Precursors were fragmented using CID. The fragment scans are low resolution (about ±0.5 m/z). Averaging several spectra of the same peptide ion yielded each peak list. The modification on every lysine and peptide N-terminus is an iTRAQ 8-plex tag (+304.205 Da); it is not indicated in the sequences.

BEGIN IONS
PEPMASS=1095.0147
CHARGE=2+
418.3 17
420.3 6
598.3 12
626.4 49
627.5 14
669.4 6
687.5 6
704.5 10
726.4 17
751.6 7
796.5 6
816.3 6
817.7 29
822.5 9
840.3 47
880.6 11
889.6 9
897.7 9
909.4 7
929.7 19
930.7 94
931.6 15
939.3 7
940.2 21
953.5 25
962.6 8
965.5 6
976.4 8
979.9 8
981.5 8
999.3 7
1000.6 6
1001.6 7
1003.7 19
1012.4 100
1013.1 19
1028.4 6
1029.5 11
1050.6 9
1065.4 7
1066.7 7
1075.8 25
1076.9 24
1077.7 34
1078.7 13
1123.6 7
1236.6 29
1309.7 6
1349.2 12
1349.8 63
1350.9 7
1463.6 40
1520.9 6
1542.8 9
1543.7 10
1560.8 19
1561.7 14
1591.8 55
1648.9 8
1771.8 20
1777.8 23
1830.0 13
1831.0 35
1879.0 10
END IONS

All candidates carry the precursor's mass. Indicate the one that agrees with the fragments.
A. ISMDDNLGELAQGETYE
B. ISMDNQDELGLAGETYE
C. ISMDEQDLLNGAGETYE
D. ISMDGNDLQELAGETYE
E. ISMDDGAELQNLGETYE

Choice C, ISMDEQDLLNGAGETYE.

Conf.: 0.99
Peaks accounted for:
  418.3 b1
  598.3 y5
  669.4 y6
  726.4 y7
  751.6 b4
  840.3 y8
  880.6 b5
  953.5 y9
  1066.7 y10
  1123.6 b7
  1236.6 b8
  1309.7 y12
  1349.8 b9
  1350.9 b9 M+1
  1463.6 b10
  1520.9 b11
  1591.8 b12
  1648.9 b13
  1771.8 y16
  1777.8 b14
  1879.0 b15